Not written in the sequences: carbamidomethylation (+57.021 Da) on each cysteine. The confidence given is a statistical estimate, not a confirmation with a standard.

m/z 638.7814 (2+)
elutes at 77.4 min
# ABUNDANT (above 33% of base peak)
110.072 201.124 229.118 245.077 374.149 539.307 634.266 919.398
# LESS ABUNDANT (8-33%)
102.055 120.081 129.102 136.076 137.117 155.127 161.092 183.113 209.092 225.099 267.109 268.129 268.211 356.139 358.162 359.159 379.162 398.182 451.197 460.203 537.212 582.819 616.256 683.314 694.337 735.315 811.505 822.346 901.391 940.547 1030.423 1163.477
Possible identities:
- IDEPSTPYHSM - 99%
Modifications: none
Monoisotopic mass: 1275.5442 Da
Precursor error: +3.2 ppm
Intensity explained: 73%
Protein match: Protein phosphatase inhibitor 2 (PPP1R2, P41236)
Protein's organism: Homo sapiens
Observed mass: 1275.548 Da
Order taken from the database: H9-M11
Ions assigned: 102.06 = immonium E | 110.07 = immonium H | 136.08 = immonium Y | 201.12 = a2 | 225.10 = internal HS | 229.12 = b2 | 245.08 = internal DE | 356.14 = y3-H2O | 358.16 = b3 | 359.16 = y6-H2O^2 | 374.15 = y3 | 398.18 = internal PYH | 451.20 = y8-H2O^2 | 460.20 = y8^2 | 537.21 = y4 | 616.26 = y5-H2O | 634.27 = y5 | 683.31 = internal PSTPYH | 735.32 = y6 | 822.35 = y7 | 901.39 = y8-H2O | 919.40 = y8 | 1030.42 = y9-H2O | 1163.48 = y10

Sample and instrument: Sample organism: Homo sapiens. Sample conditions: material: formalin-fixed paraffin-embedded tumor tissue; clinical group: diffuse large B-cell lymphoma; mixed: patient tumor and super-SILAC cell line standard; extract: tryptic peptides, strong anion exchange fractionation. Ions fragmented via HCD.